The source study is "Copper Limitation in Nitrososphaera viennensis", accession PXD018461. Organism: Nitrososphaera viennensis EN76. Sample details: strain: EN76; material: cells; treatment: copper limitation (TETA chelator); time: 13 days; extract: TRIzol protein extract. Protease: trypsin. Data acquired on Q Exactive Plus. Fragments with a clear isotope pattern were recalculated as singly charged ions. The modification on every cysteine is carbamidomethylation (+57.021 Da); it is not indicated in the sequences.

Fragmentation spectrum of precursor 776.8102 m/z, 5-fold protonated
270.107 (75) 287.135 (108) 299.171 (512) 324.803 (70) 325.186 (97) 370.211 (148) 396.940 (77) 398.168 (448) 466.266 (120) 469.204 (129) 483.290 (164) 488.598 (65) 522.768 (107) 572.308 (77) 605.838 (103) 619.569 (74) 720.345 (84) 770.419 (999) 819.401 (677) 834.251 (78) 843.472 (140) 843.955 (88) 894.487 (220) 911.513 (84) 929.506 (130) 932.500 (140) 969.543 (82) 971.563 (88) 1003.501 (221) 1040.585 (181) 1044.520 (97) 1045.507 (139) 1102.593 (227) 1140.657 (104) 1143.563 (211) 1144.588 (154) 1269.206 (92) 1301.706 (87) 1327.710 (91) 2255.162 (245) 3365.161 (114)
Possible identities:
* AQVALPQEVHEVPQVPDGQATTTTTAAVAAKPTAASPAR (confidence 90%)
Molecular formula: C167H275N49O57 | Calculated monoisotopic mass: 3879.0126 Da | Precursor error: +0.5 ppm | Explained intensity: 55% | Cleavages seen: 12 of 38 | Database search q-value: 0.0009 | Taxon: Nitrososphaera viennensis | Residues whose order the peaks leave open: A1-V3, P6-V12, P13-V15, P16-Q19, A20-T21, T22-A26, A27-V28, A30-K31, P32-T33, A34-R39
Fragment annotation:
270.107 → PDG internal
299.171 → b3
325.186 → VPQ internal
370.211 → b4
398.168 → PDGQ internal
466.266 → b5-NH3
469.204 → PDGQA internal
483.290 → b5
572.308 → y6
605.838 → y13 2+
770.419 → y8
843.472 → y18 2+
929.506 → y20 2+
969.543 → y10
1003.501 → b19-NH3 2+
1040.585 → y11
1301.706 → b12
2255.162 → y24